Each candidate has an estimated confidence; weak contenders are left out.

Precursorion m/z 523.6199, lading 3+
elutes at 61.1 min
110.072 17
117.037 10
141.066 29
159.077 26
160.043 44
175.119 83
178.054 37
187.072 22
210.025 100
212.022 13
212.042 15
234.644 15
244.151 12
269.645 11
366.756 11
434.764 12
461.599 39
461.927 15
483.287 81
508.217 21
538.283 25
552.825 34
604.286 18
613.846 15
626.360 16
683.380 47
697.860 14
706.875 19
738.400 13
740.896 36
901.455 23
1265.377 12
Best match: ADNFRPLSISHRR - 0.99
Modified residues: none; Calculated mass: 1567.8332 Da; Precursor mass error: +3.0 ppm; Share of listed intensity explained: 59%; Backbone bonds with an ion: 6 of 12; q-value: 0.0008; Observed mass: 1567.838 Da; Order taken from the database: A1-D2, N3-R5, L7-S8, I9-S10, H11-R12
Peaks accounted for: {"y(1)": 175.119, "y(3)^2": 234.644, "y(7)^2": 434.764, "y(8)^2": 483.287, "y(11)^3": 461.599, "b(2)": 187.072, "b(5)": 604.286, "b(8)": 901.455, "y(4)-17": 538.283, "y(4)-17^2": 269.645, "y(6)-17": 738.400, "y(9)-17^2": 552.825, "y(10)-17^2": 626.360, "y(11)-17^2": 683.380, "y(12)-17^2": 740.896, "a(2)": 159.077, "imm. H": 110.072}

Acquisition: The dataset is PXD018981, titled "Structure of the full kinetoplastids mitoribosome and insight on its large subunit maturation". Species listed for the study: Leishmania tarentolae and Trypanosoma cruzi cruzi. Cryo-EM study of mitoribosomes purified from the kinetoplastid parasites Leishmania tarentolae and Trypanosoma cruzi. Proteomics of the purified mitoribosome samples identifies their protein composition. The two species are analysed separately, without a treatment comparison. For digestion, trypsin was used. Instrument: Q Exactive.